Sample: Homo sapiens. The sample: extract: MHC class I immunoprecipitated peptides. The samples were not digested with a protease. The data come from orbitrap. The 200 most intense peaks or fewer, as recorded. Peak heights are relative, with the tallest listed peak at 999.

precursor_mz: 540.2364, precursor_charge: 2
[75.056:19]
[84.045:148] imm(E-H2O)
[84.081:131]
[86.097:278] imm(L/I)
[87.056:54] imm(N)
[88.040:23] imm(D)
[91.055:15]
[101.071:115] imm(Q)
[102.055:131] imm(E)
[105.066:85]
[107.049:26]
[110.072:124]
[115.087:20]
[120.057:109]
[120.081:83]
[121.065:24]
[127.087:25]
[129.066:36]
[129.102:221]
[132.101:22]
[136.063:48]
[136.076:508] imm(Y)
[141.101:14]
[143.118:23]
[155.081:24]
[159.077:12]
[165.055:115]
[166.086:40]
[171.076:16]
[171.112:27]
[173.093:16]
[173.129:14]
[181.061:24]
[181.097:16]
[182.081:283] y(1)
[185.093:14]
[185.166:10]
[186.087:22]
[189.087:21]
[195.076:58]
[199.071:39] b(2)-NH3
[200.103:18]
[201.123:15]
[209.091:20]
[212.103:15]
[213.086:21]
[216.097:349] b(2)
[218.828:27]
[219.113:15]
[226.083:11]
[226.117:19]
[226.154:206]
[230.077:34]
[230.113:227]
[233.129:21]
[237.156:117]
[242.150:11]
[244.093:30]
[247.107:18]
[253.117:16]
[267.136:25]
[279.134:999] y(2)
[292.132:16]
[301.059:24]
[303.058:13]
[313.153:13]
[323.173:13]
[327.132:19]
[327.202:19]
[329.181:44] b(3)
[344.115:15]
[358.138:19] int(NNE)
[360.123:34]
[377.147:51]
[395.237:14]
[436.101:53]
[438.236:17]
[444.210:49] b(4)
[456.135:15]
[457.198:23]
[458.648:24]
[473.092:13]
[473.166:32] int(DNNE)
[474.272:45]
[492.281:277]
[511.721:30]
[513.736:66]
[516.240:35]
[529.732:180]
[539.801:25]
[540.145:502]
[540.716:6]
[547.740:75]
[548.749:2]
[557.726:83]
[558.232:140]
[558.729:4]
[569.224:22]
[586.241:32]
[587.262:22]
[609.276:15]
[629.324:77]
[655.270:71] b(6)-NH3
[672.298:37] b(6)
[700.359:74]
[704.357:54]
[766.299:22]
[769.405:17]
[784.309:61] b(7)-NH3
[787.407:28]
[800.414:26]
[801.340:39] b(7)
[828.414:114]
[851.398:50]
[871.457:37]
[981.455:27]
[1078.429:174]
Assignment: SQIDNNEPY
Estimated confidence: very high
Mods: none
Molecular formula: C45H66N12O19
Theoretical neutral mass: 1078.4567 Da
Share of listed intensity explained: 40%
Cleavages seen: 6 of 8
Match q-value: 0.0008
Order not shown by the fragments: S1-Q2